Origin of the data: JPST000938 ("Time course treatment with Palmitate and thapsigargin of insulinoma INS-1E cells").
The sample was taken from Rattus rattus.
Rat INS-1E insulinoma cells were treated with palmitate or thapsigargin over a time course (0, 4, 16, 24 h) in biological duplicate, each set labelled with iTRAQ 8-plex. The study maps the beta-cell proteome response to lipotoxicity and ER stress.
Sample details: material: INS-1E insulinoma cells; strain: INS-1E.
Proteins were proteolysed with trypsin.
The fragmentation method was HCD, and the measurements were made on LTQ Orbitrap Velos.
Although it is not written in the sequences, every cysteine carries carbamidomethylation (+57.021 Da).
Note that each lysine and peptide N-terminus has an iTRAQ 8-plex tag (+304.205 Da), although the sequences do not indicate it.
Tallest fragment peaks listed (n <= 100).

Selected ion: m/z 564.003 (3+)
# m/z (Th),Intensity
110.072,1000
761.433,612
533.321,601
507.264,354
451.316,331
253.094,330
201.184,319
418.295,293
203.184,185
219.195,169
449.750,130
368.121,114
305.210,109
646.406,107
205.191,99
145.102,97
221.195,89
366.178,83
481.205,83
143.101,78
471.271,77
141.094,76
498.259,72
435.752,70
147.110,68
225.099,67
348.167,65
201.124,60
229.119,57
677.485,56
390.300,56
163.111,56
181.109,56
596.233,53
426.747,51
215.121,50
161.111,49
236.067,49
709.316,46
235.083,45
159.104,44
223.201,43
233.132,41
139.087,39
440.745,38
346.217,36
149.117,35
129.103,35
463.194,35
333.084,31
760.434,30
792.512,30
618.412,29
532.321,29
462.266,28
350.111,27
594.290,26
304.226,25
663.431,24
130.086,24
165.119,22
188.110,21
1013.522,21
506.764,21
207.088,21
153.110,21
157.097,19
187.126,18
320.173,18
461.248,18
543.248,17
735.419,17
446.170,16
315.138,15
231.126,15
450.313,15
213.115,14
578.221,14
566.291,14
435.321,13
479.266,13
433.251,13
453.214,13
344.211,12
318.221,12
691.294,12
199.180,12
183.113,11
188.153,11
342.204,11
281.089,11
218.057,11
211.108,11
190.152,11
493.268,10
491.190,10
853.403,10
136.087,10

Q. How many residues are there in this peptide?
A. The peptide is 9 residues long.

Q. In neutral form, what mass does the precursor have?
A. Applying (m/z − 1.00728) × 3 yields 1688.987 Da.

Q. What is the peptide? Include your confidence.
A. IDLDHDLIK (very strong, 99%)

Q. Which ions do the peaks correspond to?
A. y1 (451.316), y3 (677.485), y4 (792.512), b1 (418.295), b2 (533.321), b3 (646.406), b4 (761.433), b5++ (449.750), b6 (1013.522), b6++ (507.264), b5-H2O++ (440.745), b6-H2O++ (498.259), a1 (390.300), a3 (618.412), int(DL-CO) (201.124), int(DH-CO) (225.099), int(DL) (229.119), int(DH) (253.094), int(DLI) (342.204), int(LDH) (366.178), int(DHD) (368.121), int(HDLI) (479.266), int(DLDH) (481.205), immonium H (110.072), cleaved tag (305.210)

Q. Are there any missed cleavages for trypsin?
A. No missed sites.

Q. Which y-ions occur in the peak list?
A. y1, y3 and y4.

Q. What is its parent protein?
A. E3 ubiquitin/ISG15 ligase TRIM25 (Trim25, Q6P7B3, Rattus norvegicus), residues 326 to 334.

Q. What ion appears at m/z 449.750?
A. That peak, m/z 449.750, is b5++: the first 5 residues (IDLDH), charge 2+.